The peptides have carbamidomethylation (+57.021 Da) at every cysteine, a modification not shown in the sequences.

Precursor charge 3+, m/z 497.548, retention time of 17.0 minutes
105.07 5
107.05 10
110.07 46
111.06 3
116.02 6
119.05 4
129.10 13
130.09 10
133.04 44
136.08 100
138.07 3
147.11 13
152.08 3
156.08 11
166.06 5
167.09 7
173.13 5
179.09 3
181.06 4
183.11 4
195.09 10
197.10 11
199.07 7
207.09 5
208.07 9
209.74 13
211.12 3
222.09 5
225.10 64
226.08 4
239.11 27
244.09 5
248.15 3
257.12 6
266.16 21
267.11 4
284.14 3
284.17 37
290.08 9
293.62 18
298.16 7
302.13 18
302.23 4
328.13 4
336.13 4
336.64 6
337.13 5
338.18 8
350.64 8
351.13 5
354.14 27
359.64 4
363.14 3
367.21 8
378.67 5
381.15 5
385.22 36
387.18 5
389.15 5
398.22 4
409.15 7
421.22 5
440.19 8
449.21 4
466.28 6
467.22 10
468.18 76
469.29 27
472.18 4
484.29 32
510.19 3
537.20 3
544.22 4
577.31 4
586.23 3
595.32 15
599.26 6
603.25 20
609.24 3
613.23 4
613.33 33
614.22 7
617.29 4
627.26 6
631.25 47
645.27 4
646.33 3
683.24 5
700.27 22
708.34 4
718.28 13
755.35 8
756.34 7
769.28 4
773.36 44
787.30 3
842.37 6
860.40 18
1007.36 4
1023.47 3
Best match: SHENYSCEVTHK - secure
Modifications: only the fixed ones; Calculated monoisotopic mass: 1489.6256 Da; Bond coverage: 10 of 11; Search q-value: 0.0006
What each peak is: imm. H = 110.07, y_1-H2O = 129.10, y_1-NH3 = 130.09, imm. C(cam) = 133.04, imm. Y = 136.08, y_1 = 147.11, a_2 = 197.10, b_2-H2O = 207.09, internal TH-CO = 211.12, b_2 = 225.10, b_4-NH3^2+ = 226.08, internal TH = 239.11, internal EN = 244.09, y_2-H2O = 266.16, internal HE = 267.11, y_2 = 284.17, internal CE = 290.08, y_5-H2O^2+ = 298.16, b_3-H2O = 336.13, internal VTH = 338.18, b_6-H2O^2+ = 350.64, b_6-NH3^2+ = 351.13, b_3 = 354.14, b_6^2+ = 359.64, internal HEN-H2O = 363.14, y_3-H2O = 367.21, y_6-NH3^2+ = 378.67, internal HEN = 381.15, y_3 = 385.22, y_6^2+ = 387.18, internal CEV = 389.15, a_4 = 440.19, y_4-H2O = 466.28, internal EVTH = 467.22, b_4 = 468.18, y_4 = 484.29, internal HENY = 544.22, y_5-H2O = 595.32, a_5 = 603.25, b_5-H2O = 613.23, y_5 = 613.33, b_5-NH3 = 614.22, b_5 = 631.25, b_6-H2O = 700.27, b_6 = 718.28, y_6-H2O = 755.35, y_6-NH3 = 756.34, y_6 = 773.36, y_7 = 860.40, b_8 = 1007.36

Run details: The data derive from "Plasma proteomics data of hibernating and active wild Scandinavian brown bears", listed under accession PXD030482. Sample: Ursus arctos arctos. Conditions of this sample: material: blood plasma (EDTA); extract: 50K MWCO filter permeate. Digestion was done with trypsin. Which instrument and fragmentation? Q Exactive HF and HCD.